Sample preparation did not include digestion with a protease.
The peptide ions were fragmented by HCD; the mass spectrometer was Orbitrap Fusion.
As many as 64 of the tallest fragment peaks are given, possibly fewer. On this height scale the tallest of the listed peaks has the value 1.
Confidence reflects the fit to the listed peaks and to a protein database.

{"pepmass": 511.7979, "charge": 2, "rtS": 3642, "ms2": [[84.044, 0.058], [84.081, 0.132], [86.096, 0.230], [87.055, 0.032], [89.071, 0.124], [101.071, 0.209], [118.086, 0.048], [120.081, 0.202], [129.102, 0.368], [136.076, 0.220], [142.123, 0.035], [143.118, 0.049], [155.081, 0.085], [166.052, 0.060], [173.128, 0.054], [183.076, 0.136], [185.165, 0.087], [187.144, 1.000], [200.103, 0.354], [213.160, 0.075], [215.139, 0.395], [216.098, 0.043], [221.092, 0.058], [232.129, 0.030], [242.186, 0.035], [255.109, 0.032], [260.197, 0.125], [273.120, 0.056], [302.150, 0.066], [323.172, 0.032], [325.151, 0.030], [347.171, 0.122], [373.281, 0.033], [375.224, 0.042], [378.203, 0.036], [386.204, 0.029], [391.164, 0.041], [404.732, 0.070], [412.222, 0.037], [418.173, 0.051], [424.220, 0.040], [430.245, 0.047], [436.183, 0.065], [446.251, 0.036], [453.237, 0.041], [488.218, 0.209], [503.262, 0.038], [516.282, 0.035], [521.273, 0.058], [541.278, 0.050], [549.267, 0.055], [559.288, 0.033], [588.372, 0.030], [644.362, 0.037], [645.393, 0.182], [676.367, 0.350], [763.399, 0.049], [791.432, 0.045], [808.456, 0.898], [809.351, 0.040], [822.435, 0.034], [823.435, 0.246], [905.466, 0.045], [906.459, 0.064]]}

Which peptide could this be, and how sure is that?
- TLYGSQIKL (confidence 0.99)

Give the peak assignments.
Q-NH3 immonium (84.044); K-NH3 immonium (84.081); L/I immonium (86.096); Q immonium (101.071); Y immonium (136.076); a2 (187.144); b2 (215.139); internal SQ (216.098); internal YG (221.092); y2-H2O (242.186); internal GSQ-H2O (255.109); y2 (260.197); internal GSQ (273.120); y3 (373.281); b3 (378.203); internal GSQI (386.204); y7 2+ (404.732); internal YGSQ (436.183); b8 2+ (446.251); y5 (588.372); y6 (645.393); b7 (763.399); y7-NH3 (791.432); y7 (808.456)

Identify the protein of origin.
Exportin-6 (XPO6, Q96QU8), residues 594 to 602.

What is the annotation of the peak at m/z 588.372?
Assignment for m/z 588.372: y5, i.e. the last 5 residues (SQIKL), charge 1+.